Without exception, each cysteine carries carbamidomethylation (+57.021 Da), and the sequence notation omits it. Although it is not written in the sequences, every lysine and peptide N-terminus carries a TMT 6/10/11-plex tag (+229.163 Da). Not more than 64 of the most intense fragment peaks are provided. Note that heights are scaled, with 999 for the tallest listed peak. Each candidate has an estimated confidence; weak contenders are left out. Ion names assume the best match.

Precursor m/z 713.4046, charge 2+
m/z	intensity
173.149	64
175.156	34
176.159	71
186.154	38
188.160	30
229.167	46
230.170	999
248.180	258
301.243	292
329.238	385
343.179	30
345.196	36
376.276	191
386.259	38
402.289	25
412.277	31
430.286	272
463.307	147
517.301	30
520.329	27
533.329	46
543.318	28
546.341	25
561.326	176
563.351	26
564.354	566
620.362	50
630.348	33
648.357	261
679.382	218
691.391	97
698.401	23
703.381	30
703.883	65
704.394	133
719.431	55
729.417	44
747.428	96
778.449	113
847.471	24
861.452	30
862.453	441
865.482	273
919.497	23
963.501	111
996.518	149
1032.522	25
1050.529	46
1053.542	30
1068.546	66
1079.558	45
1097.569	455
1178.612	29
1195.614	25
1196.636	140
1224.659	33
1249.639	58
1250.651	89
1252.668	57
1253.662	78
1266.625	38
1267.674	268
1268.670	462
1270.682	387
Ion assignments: 230.170 tag ion | 301.243 a1 | 329.238 b1 | 376.276 y1 | 402.289 a2 | 412.277 b2-H2O | 430.286 b2 | 463.307 y2 | 533.329 a3 | 543.318 b3-H2O | 546.341 y3-H2O | 561.326 b3 | 564.354 y3 | 620.362 a4 | 630.348 b4-H2O | 648.357 b4 | 679.382 y4 | 704.394 precursor-H2O^2 | 719.431 a5 | 729.417 b5-H2O | 747.428 b5 | 778.449 y5 | 847.471 y6-H2O | 862.453 b6 | 865.482 y6 | 963.501 b7 | 996.518 y7 | 1032.522 b8-H2O | 1050.529 b8 | 1079.558 y8-H2O | 1097.569 y8
Sequence: VTMSVDTSK [firm]
PTMs: only the fixed ones
Calculated mass: 1424.7951 Da
Precursor mass error: -0.3 ppm
Intensity explained: 68%
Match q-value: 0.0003
Protein: Immunoglobulin heavy variable 4-28 (IGHV4-28, A0A0C4DH34)
Taxon: Homo sapiens
Observed mass: 1424.795 Da
Stretches of unproven order: none

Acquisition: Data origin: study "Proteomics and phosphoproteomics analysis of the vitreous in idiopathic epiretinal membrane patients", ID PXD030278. Source species: Homo sapiens. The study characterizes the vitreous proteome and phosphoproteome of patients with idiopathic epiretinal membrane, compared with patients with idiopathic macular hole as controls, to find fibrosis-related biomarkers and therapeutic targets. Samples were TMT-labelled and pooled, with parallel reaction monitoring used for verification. Sample details: material: vitreous humor. Digestion enzyme: trypsin. Mass spectrometer Orbitrap Exploris 480, fragmentation HCD.